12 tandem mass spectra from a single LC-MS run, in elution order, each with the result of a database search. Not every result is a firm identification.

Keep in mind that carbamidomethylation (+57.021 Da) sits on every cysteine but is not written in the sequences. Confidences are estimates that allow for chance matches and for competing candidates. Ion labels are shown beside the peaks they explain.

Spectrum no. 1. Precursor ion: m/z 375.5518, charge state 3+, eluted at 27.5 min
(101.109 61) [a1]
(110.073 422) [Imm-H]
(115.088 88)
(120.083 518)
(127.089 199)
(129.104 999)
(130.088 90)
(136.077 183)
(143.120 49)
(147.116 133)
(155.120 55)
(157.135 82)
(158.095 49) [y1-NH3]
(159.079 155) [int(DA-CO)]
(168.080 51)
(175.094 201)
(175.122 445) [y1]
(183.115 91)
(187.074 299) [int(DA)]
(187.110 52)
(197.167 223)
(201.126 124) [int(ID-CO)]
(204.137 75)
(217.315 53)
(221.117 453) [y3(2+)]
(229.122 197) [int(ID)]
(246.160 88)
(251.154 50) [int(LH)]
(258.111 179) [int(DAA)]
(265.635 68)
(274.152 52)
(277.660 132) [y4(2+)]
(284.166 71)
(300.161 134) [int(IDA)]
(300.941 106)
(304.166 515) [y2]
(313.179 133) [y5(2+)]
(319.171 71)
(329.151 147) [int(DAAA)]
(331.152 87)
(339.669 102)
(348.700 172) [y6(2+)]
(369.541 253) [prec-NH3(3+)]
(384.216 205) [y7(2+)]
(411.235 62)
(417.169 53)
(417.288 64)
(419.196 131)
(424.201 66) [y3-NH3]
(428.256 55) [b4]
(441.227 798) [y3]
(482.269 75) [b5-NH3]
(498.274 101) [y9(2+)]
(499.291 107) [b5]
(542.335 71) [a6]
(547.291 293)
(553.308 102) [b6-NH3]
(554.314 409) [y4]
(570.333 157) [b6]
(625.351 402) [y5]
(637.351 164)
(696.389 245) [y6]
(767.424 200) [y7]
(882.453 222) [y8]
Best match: KIDAAALHER picked at isotope +1
Est. probability: 99%
Bonds covered: 9 of 9

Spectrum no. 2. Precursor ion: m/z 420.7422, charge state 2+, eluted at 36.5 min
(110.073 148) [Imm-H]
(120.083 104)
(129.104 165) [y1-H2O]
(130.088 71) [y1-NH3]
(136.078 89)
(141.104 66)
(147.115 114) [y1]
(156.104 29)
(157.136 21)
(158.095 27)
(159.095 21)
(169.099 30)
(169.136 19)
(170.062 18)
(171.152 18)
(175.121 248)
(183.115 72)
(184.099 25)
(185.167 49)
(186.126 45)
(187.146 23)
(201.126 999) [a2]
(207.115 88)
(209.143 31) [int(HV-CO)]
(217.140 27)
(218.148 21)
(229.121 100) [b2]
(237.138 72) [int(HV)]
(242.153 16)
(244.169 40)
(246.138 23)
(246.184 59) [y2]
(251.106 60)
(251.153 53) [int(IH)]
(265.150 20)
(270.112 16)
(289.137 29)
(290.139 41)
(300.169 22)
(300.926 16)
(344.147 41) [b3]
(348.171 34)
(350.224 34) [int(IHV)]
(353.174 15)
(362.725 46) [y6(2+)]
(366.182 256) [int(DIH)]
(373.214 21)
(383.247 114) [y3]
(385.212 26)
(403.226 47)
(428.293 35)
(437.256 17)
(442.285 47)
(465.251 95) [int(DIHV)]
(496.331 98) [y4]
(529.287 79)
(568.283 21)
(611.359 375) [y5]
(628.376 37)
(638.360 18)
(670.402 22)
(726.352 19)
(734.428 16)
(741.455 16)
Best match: DLDIHVK picked at isotope +1
Est. probability: 99%
Bonds covered: 6 of 6

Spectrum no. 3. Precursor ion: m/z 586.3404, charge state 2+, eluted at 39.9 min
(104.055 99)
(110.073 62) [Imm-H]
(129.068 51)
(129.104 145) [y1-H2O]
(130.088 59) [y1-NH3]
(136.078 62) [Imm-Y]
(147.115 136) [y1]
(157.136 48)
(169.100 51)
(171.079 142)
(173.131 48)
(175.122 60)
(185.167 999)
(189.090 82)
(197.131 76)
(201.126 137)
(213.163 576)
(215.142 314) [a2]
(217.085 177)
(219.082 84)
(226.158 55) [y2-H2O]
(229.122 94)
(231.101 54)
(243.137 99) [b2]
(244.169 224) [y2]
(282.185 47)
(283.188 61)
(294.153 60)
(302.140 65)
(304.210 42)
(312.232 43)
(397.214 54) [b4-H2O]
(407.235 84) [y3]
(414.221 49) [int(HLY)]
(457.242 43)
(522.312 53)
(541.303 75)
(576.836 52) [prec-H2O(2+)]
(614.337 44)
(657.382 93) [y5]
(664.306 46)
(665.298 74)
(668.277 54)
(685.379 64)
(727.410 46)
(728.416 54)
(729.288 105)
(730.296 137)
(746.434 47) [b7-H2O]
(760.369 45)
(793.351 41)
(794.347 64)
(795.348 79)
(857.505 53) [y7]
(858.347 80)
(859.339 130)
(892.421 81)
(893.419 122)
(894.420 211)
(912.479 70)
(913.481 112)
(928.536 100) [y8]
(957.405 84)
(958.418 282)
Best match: ELATVHLYPK picked at isotope +1
Est. probability: 99%
Bonds covered: 6 of 9

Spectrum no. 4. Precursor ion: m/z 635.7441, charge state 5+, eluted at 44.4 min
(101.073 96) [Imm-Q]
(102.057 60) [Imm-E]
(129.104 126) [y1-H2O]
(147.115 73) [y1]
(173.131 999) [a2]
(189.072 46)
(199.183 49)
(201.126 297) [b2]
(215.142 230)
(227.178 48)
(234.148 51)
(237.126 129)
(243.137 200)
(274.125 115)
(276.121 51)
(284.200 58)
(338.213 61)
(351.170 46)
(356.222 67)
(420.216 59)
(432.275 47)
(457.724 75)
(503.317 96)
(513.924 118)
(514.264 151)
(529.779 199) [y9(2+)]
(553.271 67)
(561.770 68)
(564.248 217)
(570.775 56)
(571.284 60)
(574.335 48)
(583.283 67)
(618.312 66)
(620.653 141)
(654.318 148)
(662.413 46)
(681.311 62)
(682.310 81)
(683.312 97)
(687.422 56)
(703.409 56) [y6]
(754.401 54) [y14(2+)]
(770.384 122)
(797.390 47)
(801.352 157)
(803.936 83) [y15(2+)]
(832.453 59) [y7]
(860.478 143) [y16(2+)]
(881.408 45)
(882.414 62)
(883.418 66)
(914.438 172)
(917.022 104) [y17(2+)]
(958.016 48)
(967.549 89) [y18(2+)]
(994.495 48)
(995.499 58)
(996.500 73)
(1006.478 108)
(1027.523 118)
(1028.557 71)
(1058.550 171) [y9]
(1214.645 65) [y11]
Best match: TVEGLRDPENQTIIVGHVGVPEEAEEVKK picked at isotope +2
Est. probability: 70%
Not ruled out: TVEGLRDPEN(+0.98)QTIIVGHVGVPEEAEEVKK picked at isotope +1 (15%)

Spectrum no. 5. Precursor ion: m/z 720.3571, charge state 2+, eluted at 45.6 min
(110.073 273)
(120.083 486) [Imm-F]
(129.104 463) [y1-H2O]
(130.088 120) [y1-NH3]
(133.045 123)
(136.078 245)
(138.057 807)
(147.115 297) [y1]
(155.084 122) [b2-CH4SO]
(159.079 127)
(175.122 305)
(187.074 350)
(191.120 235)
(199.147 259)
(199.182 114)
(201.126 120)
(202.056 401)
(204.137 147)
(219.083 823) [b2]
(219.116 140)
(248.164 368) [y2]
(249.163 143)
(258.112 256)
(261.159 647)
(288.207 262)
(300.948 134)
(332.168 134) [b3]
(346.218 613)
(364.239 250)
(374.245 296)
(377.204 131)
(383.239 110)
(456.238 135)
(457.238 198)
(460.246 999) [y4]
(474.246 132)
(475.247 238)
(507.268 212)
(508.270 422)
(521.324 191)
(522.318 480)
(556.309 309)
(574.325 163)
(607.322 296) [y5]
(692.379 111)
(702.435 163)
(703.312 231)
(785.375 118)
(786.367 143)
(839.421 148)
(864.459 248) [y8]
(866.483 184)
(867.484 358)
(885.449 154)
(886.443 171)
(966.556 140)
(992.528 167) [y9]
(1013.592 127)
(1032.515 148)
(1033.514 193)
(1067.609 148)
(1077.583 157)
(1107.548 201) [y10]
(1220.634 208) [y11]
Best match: AM(+15.99)IDQGSLFPDTK picked at isotope +1
Est. probability: 99%
Bonds covered: 8 of 12

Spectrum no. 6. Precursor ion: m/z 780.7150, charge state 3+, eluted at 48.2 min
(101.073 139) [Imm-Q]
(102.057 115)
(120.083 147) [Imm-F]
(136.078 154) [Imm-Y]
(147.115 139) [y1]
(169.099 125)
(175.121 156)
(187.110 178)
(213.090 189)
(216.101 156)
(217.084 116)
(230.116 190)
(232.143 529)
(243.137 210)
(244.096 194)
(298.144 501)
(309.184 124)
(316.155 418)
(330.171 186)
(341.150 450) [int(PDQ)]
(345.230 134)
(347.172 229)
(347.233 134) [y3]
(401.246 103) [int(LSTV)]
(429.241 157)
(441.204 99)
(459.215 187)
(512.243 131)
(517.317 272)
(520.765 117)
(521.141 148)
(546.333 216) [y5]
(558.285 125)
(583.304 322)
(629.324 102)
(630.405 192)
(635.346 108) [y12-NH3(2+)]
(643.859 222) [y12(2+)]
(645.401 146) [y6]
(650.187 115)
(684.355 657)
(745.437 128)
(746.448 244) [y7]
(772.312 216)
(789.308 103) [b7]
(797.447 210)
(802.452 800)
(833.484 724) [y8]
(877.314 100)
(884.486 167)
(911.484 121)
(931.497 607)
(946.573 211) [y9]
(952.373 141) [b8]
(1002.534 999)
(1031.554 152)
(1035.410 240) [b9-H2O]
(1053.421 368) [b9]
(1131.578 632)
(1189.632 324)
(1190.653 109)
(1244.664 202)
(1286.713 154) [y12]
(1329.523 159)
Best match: FGNHM(+15.99)ADYTPDQLSTVAQSIK picked at isotope +1
Est. probability: 99%
Bonds covered: 10 of 20

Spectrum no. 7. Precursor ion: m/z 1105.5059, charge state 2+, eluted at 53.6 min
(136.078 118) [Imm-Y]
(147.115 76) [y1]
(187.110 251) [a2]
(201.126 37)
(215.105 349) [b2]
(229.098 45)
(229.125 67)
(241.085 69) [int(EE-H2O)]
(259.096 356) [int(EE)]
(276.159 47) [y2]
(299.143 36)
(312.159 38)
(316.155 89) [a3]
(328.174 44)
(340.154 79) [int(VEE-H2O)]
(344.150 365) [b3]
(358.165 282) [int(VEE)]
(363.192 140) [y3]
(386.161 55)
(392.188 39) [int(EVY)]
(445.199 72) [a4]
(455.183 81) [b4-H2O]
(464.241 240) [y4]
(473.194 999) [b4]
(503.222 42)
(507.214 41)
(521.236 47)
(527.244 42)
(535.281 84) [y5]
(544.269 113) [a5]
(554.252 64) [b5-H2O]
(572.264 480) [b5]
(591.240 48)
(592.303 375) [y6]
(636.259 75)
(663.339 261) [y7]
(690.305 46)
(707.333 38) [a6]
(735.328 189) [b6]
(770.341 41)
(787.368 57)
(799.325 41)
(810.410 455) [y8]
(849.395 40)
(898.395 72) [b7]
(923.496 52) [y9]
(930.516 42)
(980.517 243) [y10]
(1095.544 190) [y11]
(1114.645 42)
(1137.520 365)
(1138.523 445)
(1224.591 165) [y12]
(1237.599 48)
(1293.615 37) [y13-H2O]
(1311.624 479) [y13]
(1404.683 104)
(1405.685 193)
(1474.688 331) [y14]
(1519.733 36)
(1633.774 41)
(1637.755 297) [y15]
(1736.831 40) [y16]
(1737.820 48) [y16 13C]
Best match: DVEEVYYSEDGIFAGATSEK picked at isotope +1
Est. probability: 99%
Bonds covered: 18 of 19

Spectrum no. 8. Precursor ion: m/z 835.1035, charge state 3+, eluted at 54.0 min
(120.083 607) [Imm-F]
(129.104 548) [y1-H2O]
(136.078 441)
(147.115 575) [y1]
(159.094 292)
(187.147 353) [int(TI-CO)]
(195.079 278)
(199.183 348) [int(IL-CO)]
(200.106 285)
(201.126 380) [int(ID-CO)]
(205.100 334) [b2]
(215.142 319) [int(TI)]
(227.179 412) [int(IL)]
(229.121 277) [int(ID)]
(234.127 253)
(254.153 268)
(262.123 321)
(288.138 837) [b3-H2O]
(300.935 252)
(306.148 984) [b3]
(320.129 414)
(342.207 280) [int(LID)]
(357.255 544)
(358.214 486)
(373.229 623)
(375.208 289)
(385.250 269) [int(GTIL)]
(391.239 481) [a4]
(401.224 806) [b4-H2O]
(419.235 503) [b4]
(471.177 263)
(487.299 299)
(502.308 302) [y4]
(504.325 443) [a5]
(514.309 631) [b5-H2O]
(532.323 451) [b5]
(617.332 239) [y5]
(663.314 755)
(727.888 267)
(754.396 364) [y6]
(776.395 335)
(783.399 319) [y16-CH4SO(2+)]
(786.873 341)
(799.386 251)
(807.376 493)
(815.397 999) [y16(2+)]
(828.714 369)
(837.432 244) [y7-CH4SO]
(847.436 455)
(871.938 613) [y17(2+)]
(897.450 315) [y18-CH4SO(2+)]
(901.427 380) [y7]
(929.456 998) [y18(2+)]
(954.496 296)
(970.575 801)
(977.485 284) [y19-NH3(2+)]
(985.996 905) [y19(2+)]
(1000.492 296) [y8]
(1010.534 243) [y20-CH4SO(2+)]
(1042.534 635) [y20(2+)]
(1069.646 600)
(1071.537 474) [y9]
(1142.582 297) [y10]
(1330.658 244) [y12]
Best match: FGTILIDLGGGQSTAAVM(+15.99)HDNQLK picked at isotope +1
Est. probability: 99%
Bonds covered: 16 of 23

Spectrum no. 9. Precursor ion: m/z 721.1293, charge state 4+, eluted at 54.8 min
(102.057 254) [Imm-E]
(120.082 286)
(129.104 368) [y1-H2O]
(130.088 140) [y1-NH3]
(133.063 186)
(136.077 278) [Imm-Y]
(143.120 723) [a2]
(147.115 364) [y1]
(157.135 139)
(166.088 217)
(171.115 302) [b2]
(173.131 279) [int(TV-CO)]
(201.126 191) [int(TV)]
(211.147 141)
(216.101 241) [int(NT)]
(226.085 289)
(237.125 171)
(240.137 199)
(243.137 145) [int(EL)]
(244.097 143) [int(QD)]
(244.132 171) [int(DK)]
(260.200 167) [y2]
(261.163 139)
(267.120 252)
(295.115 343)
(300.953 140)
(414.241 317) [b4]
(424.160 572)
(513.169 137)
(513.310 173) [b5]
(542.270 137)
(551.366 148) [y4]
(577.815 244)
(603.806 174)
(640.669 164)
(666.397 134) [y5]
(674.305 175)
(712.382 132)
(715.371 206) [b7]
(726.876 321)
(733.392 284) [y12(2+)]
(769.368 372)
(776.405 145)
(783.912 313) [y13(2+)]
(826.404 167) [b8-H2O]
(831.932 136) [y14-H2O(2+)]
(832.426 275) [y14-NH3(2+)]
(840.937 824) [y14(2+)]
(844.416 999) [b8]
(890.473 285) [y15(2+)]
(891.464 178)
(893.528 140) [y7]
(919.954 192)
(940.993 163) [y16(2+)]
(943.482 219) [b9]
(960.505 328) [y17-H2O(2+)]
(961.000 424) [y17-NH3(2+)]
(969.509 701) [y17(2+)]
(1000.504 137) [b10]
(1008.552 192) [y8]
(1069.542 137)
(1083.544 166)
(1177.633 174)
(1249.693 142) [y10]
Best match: GIDKVSDEVGTVNTSELQDNIDKYLK picked at isotope +1
Est. probability: 99%
Bonds covered: 18 of 25

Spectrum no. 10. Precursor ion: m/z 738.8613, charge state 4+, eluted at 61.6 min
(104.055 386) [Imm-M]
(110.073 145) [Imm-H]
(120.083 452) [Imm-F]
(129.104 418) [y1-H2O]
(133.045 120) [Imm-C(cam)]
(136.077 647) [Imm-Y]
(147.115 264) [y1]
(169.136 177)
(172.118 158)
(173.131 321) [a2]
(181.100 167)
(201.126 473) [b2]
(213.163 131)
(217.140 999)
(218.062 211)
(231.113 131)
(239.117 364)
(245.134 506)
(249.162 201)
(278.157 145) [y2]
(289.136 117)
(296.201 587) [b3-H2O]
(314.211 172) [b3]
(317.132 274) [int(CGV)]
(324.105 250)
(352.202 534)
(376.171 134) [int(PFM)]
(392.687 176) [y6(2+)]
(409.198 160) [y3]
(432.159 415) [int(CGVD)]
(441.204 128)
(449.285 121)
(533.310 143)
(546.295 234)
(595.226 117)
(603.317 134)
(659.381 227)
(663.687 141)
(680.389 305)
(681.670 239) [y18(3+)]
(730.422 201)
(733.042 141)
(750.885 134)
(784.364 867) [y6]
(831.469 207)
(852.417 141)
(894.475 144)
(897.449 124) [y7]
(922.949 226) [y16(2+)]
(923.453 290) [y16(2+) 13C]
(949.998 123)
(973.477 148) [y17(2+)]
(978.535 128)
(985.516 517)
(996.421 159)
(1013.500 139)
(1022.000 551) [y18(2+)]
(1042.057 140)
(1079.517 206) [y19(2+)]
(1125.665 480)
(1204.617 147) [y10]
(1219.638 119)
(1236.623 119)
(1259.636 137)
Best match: ISLYCGVDPTGDSMHIGHLIPFMMMK picked at isotope +2
Est. probability: 90%
Bonds covered: 12 of 25

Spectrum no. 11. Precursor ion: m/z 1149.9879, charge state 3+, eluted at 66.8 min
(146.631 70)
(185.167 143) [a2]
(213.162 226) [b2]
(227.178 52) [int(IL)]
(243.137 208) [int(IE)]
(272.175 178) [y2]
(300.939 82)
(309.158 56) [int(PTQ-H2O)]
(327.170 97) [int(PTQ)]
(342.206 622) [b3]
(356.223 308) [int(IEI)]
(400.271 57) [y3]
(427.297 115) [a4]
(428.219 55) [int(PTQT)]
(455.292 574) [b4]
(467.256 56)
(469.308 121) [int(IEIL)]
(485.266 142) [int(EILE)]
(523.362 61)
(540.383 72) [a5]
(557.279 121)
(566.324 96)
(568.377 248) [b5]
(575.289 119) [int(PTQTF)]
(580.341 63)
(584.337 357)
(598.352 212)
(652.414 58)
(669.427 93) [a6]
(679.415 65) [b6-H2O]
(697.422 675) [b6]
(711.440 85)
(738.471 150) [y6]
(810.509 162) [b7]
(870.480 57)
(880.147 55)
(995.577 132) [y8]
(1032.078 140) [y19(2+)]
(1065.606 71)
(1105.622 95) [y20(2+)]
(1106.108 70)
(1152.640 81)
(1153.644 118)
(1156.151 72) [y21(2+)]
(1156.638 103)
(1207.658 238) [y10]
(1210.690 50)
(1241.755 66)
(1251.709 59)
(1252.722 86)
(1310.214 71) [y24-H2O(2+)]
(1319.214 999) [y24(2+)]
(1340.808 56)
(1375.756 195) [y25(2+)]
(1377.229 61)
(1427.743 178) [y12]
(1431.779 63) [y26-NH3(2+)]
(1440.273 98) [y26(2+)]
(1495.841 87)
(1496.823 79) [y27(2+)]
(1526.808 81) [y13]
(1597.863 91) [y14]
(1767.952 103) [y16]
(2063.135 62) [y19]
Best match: VIEILELPTQTFPVVGLAVGYPDQEPQLKPR picked at isotope +1
Est. probability: 99%
Bonds covered: 18 of 30

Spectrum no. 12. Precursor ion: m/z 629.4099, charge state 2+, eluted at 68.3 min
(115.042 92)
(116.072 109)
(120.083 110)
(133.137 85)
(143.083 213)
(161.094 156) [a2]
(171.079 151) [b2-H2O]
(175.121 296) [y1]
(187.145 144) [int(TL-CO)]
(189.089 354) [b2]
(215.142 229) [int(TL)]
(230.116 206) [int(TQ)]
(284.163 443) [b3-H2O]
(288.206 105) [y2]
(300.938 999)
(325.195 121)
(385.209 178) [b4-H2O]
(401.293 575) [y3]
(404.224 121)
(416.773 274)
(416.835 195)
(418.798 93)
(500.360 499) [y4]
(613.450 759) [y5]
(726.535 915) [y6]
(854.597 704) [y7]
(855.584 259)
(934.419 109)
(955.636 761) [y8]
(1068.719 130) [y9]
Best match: STLTQLLVLLR picked at isotope +1
Est. probability: 99%
Bonds covered: 9 of 10

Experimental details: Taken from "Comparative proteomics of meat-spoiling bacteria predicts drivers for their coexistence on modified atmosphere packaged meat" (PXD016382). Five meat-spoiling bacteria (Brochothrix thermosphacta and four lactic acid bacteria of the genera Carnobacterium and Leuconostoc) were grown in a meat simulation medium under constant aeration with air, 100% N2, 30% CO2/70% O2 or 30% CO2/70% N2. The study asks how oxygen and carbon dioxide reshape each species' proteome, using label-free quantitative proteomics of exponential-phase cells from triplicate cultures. Sample conditions: material: bacterial cells; medium: meat simulation medium; time: exponential growth phase. The protein sample was treated with trypsin for digestion. Spectra were recorded on Q Exactive HF-X using HCD fragmentation.